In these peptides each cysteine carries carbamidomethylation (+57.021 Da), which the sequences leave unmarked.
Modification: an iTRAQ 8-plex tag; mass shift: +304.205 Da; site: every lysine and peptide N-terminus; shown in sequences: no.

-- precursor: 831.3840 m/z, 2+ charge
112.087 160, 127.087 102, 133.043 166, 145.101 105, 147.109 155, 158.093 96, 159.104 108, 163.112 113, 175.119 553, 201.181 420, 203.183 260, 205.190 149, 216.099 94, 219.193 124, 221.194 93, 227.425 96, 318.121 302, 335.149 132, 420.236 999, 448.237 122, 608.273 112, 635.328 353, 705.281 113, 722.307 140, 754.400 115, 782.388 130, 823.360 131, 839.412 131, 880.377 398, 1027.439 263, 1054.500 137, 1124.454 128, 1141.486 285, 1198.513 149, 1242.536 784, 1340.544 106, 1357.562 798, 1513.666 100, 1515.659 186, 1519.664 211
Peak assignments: y1 +R 175.12, y2 +C 335.15, y3 +I 448.24, y4 +C 608.27, y5 +N 722.31, y6 +T 823.36, y7 +G 880.38, y8 +F 1027.44, y9 +N 1141.49, y10 +T 1242.54, b1 +D 420.24, b3 +TN 635.33, b4 +F 782.39, b5 +G 839.41, b7 +TN 1054.50, y1-NH3 158.09, y2-NH3 318.12, y5-NH3 705.28, y9-NH3 1124.45, a4 754.40, internal TN 216.10, Imm-R-NH3 112.09, Imm-C(cam) 133.04
Candidate peptides:
1. DTNFGTNCICR (confidence 99%)
Elemental formula: C60[13C]7H108N21[15N]O23S2 | Calculated monoisotopic mass: 1660.7604 Da | Precursor error: -4.2 ppm | Intensity explained: 64% | Bonds covered: 10 of 10 | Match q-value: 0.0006 | Source protein: Protein BUD31 homolog (BUD31, A0A452EQF8) | Position in protein: 110-120 | Organism: Capra hircus | Precursor neutral mass: 1660.753 Da | Residues whose order the peaks leave open: none

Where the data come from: Sample origin: Capra hircus. The sample: strain: Anhui white goat; material: ovary; itraq mix: prepubertal and pubertal ovaries. The digest was prepared with trypsin. Spectra from Q Exactive HF.